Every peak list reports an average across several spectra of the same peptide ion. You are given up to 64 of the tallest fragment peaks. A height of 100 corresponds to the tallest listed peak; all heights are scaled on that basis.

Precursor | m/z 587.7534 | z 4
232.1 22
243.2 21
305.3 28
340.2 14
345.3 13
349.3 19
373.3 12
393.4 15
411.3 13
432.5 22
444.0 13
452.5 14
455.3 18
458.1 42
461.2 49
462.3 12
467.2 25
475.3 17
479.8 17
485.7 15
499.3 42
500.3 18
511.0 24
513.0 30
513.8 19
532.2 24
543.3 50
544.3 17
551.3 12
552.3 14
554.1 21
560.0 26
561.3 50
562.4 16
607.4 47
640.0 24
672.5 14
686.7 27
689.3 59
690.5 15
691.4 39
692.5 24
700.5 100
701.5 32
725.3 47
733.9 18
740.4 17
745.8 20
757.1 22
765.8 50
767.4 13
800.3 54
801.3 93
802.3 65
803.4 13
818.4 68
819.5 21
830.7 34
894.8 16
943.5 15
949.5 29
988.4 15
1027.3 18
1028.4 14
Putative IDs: {"IGEVHDGAATM[Oxidation]DWMEQEQER": "very likely"}
Modifications: oxidation on M11
Calculated mass: 2346.9845 Da
Protein: Elongation factor G (fusA, P0A6M8)
Protein's organism: Escherichia coli
Stretches of unproven order: I1-D12, E17-R20
Assignments: 345.3 y5^2 | 475.3 y7^2 | 561.3 y4 | 562.4 y4 M+1 | 607.4 b12^2 | 689.3 y5 | 700.5 b13^2 | 765.8 b14^2 | 818.4 y6 | 819.5 y6 M+1 | 830.7 b15^2 | 894.8 b16^2 | 949.5 y7

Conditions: Sample from Escherichia coli. Fragmentation mode: CID. Fragment tolerance: 0.5 m/z.